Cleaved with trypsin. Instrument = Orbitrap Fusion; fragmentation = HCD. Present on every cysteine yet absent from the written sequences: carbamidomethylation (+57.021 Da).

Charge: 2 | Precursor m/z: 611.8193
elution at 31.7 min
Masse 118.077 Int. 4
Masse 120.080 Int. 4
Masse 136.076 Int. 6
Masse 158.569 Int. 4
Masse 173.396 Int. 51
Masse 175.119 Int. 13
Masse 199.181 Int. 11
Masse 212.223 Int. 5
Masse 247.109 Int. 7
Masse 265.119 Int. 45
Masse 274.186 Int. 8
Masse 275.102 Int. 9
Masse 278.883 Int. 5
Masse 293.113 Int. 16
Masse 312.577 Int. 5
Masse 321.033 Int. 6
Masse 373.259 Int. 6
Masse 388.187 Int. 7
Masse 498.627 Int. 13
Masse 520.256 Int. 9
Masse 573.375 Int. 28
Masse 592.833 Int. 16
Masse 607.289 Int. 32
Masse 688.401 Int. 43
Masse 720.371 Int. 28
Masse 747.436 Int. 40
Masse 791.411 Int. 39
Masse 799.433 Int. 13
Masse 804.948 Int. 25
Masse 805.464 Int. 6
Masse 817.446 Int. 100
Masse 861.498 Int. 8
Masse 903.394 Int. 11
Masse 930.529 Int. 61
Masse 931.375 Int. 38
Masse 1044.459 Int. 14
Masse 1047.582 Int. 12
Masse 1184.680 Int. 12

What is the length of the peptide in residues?
It has 10 residues.

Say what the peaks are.
* 175.12 = y1
* 274.19 = y2
* 373.26 = y3
* 573.38 = y5
* 688.40 = y6
* 817.45 = y7
* 930.53 = y8
* 293.11 = b2
* 799.43 = y7-H2O
* 275.10 = b2-H2O
* 388.19 = b3-H2O
* 265.12 = a2
* 136.08 = imm(Y)

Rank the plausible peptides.
EYIEDSLVVR
Conf.: secure, 99%
Could also be: none close